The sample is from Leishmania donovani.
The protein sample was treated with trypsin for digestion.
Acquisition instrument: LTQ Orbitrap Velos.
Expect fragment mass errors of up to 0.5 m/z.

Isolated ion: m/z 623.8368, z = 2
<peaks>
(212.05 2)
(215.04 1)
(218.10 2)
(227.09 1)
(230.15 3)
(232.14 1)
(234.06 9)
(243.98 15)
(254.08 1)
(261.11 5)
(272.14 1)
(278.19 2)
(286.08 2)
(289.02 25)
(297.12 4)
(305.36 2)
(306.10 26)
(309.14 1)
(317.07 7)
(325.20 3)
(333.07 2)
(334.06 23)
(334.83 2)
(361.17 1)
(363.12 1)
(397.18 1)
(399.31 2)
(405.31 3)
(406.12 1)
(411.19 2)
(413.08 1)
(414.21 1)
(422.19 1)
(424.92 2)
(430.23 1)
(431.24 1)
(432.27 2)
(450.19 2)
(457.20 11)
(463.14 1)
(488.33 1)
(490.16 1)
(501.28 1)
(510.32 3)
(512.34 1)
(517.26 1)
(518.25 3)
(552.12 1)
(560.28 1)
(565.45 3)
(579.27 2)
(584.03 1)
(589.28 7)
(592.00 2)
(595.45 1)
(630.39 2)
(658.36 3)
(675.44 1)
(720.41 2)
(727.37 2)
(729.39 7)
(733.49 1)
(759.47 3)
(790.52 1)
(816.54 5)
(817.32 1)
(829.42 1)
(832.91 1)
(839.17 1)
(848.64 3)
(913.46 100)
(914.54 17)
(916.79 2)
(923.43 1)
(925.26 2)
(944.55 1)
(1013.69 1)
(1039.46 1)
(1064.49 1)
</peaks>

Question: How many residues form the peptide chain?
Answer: It has 11 residues.

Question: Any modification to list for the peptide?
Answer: No modifications to list.

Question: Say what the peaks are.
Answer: 405.31 y3 +TER; 518.25 y4 +L; 589.28 y5 +A; 759.47 y7 +GI; 816.54 y8 +G; 913.46 y9 +P; 457.20 y9(2+); 334.06 b2 +WF; 658.36 b6; 729.39 b7 +A; 306.10 a2; 914.54 y9 iso1

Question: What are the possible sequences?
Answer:
#1 WFPGGIALTER (confidence 99%)

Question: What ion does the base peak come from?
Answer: The peak at m/z 913.46 is assigned to y9, which represents the last 9 residues (PGGIALTER), charge 1+.

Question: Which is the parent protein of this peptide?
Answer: 3-ketoacyl-CoA_thiolase-like_protein_putative/Gen eDB:LmjF.31.1630 (CGC20_3305, A0A504XCM6), residues 163 to 173 (other genes whose proteins hold it: 5).